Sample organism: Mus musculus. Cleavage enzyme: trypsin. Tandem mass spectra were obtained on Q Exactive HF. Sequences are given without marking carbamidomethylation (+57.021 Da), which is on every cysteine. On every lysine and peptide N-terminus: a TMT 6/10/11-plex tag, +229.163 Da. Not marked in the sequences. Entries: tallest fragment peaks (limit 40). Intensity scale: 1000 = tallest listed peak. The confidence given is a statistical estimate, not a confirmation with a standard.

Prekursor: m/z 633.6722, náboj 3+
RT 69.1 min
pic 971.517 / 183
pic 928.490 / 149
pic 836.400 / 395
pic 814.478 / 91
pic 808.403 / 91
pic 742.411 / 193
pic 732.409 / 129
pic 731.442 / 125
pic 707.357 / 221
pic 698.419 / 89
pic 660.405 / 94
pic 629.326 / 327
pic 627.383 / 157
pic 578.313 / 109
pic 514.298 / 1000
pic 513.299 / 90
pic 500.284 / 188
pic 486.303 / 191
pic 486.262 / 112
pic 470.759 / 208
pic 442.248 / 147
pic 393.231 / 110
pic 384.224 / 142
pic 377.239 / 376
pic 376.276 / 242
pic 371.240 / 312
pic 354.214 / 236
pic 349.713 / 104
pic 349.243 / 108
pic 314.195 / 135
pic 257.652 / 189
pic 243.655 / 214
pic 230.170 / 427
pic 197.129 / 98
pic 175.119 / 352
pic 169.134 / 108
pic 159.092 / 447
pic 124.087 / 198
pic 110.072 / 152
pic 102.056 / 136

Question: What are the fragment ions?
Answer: y1 +R (175.119); y3 +PV (371.240); y4 +E (500.284); y5 +E (629.326); y6 +I (742.411); y7 +W (928.490); b1 +F (377.239); b2 +H (514.298); b2++ (257.652); b3 +L (627.383); b3++ (314.195); b4 +A (698.419); b4++ (349.713); b5++ +S (393.231); b7 +AD (971.517); b7++ (486.262); y3-NH3 (354.214); b5-H2O++ (384.224); a1 (349.243); a2 (486.303); internal-PV-CO (169.134); internal-PV (197.129); E immonium (102.056); H immonium (110.072); W immonium (159.092); intact tag (230.170)

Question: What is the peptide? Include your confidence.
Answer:
1) FHLASADWIEEPVR (high)
Probably co-isolated: FSNEEIAM[Oxidation]ATVTALR (3+, m/z 633.34): b3 (578.313); y6 (660.405); b4 (707.357); y7 (731.442); b5 (836.400)